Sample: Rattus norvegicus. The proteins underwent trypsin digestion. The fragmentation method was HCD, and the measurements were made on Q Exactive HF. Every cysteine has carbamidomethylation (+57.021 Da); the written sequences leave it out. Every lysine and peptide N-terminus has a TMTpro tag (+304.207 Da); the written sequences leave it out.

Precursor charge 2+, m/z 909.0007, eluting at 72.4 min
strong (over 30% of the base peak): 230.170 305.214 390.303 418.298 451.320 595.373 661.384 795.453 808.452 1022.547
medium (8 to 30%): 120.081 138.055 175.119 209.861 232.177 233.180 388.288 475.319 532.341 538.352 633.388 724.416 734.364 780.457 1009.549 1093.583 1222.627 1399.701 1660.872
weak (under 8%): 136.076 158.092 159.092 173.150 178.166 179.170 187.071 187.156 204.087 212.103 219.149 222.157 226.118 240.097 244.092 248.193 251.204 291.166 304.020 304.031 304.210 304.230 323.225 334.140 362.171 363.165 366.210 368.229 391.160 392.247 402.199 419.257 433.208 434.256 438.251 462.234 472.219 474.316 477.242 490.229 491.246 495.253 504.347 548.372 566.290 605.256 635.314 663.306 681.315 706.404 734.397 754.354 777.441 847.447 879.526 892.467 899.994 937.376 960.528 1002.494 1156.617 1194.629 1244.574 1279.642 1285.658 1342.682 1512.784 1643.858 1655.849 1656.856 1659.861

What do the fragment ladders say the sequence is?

The precursor, m/z 909.0007 with charge state 2+, has neutral mass 1815.987 Da.

y series, reading in from the C-terminus, initial value water plus a proton (19.018):
y1 451.320: +432.302 = K(+304.21)
y2 538.352: +87.032 = S
y3 595.373: +57.021 = G
y4 724.416: +129.043 = E
y5 795.453: +71.037 = A
y7 1009.549: +214.096 = possibly D + V (order not shown)
y8 1156.617: +147.068 = F
y9 1285.658: +129.041 = E
y10 1342.682: +57.024 = G
y11 1399.701: +57.019 = G
Beyond the last y ion, up to the whole peptide (MH+): 417.29 = L/I with the terminal +304.21

b ladder, starting at 1.007 for a proton, read from the N-terminus:
b1 418.298: +417.291 = L/I with the terminal +304.21
b2 475.319: +57.021 = G
b3 532.341: +57.022 = G
b4 661.384: +129.043 = E
b5 808.452: +147.068 = F
b7 1022.547: +214.095 = possibly D + V (order not shown)
b8 1093.583: +71.036 = A
b9 1222.627: +129.044 = E
b10 1279.642: +57.015 = G
(MH+ - H2O) less the final b ion: 519.34 = possibly K(+304.21) + S (order not shown)

Reading, N- to C-terminus: LGGEF[gap 214.095]AEGSK (unresolved stretches are given as masses). Any L could be I.

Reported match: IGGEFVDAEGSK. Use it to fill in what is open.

214.095 = VD (calculated 214.095)
The whole peptide comes to 1815.986 Da, against 1815.987 measured.

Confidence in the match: almost certain
What each peak is: imm(F) = 120.08; int(GE) = 187.07; int(GGE) = 244.09; intact tag = 305.21; int(GEF) = 334.14; int(FVD) = 362.17; a1 = 390.30; int(GGEF) = 391.16; b1 = 418.30; int(GEFV) = 433.21; y1 = 451.32; b2 = 475.32; a3 = 504.35; b3 = 532.34; y2 = 538.35; y3 = 595.37; a4 = 633.39; b4 = 661.38; y4-H2O = 706.40; y4 = 724.42; y5-H2O = 777.44; a5 = 780.46; y5 = 795.45; b5 = 808.45; y6-H2O = 892.47; p-H2O++ = 899.99; y7 = 1009.55; b7 = 1022.55; b8 = 1093.58; y8 = 1156.62; a9 = 1194.63; b9 = 1222.63; b10 = 1279.64; y9 = 1285.66; y10 = 1342.68; y11 = 1399.70